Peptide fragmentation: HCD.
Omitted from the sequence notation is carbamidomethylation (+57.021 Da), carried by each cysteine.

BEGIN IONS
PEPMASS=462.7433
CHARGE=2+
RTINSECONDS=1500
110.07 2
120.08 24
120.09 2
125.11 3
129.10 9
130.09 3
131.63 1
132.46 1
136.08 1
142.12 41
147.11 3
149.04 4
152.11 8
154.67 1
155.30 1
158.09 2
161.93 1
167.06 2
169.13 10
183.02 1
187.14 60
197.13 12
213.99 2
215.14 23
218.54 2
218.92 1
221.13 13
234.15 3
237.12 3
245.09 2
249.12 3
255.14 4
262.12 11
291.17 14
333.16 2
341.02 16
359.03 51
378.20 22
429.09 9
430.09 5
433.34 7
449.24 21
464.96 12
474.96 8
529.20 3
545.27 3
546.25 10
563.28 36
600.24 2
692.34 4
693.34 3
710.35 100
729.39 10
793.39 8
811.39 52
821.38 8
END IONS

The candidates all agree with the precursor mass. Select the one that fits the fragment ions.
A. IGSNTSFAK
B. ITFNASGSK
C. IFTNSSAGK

Select B (ITFNASGSK).

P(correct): 0.99
Marked peaks: 147.11: y1 +K; 234.15: y2 +S; 291.17: y3 +G; 378.20: y4 +S; 449.24: y5 +A; 563.28: y6 +N; 710.35: y7 +F; 811.39: y8 +T; 215.14: b2 +IT; 129.10: y1-H2O; 130.09: y1-NH3; 545.27: y6-H2O; 546.25: y6-NH3; 793.39: y8-H2O; 197.13: b2-H2O; 187.14: a2; 221.13: int. TF-CO; 249.12: int. TF; 262.12: int. FN; 333.16: int. FNA; 120.08: Imm-F